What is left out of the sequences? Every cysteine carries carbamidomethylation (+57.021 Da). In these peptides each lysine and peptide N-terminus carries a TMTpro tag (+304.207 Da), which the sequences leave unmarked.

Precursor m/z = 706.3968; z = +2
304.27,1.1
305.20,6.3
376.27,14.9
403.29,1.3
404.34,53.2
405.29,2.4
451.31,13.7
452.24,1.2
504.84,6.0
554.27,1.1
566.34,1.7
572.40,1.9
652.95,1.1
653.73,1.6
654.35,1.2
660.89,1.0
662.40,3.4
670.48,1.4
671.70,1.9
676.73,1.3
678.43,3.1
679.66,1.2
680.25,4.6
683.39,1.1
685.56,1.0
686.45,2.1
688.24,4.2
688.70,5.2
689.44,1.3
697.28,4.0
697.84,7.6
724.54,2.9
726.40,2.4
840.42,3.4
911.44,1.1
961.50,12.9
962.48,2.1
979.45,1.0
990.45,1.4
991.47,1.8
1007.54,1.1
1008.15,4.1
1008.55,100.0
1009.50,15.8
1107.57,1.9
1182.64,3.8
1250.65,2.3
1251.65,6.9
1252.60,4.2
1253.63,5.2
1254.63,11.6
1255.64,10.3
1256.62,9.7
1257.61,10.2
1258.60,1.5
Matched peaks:
451.31  y1
566.34  y2
726.40  y3
840.42  y4
1008.55  y6
504.84  y6^2+
404.34  b1
686.45  b4
961.50  b6
376.27  a1
405.29  b1 iso1
452.24  y1 iso1
962.48  b6 iso1
1009.50  y6 iso1
Proposed sequence: VPANCDK [almost certain, 99%]
Modifications: only the fixed ones
Formula: C48[13C]14H104N12[15N]4O18S
Calculated monoisotopic mass: 1410.7786 Da
Mass error: +0.3 ppm
Explained intensity: 63%
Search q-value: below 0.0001
Measured neutral mass: 1410.779 Da

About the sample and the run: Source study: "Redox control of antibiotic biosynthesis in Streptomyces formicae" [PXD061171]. Organism: Streptomyces formicae. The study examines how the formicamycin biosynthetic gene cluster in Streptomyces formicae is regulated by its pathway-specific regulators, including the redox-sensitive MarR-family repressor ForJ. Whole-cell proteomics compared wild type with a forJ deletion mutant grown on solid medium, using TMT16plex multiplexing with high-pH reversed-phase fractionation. Recorded for this sample: material: whole-cell biomass; medium: SFM agar; time: 5 days growth. Peptides were generated by digestion with trypsin. Instrument: Orbitrap Eclipse, CID. Fragment masses are of low resolution, good to about 0.5 m/z.